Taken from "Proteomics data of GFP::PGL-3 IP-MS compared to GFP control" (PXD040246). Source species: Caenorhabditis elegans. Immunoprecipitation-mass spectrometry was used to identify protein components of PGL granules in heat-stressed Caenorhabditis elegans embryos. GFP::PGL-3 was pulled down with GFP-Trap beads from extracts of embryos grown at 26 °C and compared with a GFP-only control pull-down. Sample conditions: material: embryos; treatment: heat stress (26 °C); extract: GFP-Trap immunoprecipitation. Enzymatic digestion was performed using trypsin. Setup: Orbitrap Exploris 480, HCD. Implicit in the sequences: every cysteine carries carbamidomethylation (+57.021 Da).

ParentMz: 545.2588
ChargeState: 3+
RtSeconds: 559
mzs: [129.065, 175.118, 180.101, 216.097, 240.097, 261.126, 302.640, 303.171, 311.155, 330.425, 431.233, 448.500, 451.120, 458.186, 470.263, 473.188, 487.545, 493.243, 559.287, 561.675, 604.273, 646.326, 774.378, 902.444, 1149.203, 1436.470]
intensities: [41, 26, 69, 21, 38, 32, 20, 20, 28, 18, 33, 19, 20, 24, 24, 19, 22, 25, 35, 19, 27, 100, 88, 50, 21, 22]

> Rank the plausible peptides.
1. LM[Oxidation]SQQQQQSQQQR - probable

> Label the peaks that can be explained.
- y5+, 646.326
- y6+, 774.378
- y7+, 902.444
- y4+, 559.287
- y3+, 431.233
- b2+, 261.126
- b5+, 604.273
- y1+, 175.118
- int SQ, 216.097
- y2+, 303.171

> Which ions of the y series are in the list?
y1, y2, y3, y4, y5, y6 and y7.

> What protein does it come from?
CCR4-NOT transcription complex subunit 4 (ntl-4, W6RTE4), residues 593 to 605.

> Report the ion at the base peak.
m/z 646.326 is assigned as y5+, that is, the last 5 residues (SQQQR), charge 1+.